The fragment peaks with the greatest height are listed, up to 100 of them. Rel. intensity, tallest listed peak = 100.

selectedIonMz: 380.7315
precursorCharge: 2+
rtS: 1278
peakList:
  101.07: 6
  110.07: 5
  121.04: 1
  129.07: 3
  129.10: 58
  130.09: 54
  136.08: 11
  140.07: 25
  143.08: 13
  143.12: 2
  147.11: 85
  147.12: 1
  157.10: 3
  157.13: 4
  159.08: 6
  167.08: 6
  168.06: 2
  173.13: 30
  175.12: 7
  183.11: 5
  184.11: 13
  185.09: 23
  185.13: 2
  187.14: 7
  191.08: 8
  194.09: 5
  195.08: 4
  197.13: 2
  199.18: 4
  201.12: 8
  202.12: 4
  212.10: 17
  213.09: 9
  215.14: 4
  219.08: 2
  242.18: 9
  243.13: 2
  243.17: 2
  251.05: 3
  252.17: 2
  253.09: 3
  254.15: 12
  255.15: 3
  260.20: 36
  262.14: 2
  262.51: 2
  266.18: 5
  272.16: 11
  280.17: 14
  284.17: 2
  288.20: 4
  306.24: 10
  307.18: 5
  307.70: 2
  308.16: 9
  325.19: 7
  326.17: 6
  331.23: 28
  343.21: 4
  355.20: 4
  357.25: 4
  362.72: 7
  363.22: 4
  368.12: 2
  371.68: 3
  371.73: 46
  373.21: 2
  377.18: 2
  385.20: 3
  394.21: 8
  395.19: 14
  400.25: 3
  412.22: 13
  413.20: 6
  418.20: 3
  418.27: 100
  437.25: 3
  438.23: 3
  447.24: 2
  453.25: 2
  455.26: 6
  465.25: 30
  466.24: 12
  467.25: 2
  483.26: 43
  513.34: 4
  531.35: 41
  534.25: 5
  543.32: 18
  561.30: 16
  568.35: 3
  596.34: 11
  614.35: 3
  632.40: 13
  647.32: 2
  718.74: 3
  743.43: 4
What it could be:
#1 QTLSALK [0.99]
Calculated mass: 759.4491 Da
Share of listed intensity explained: 62%
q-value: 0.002
Organism: Mus musculus
Order not fixed by the main ion series: none
Fragment assignments: 418.27 y4, 147.11 y1, 129.10 y1-H2O, 130.09 y1-NH3, 371.73 parent-H2O++, 483.26 b5-H2O, 531.35 y5, 260.20 y2, 331.23 y3, 212.10 b2-H2O, 412.22 b4-H2O, 632.40 y6, 254.15 internal LSA-H2O, 596.34 b6-H2O, 272.16 internal LSA, 213.09 b2-NH3, 242.18 y2-H2O, 201.12 y4-NH3++, 187.14 internal TL-CO, 325.19 b3-H2O, 413.20 b4-NH3, 101.07 a1, 159.08 internal SA, 326.17 b3-NH3, 266.18 y5++, 202.12 a2, 215.14 internal TL, 157.13 internal AL-CO, 513.34 y5-H2O, 614.35 b6, 400.25 y4-H2O, 307.70 y6-H2O++, 373.21 internal TLSA, 185.13 internal AL, 197.13 internal TL-H2O

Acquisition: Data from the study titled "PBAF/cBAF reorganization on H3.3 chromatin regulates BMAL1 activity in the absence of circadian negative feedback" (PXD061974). The sample analysed here came from Mus musculus. For digestion, trypsin was used. The experiment used Q Exactive HF as its mass spectrometer.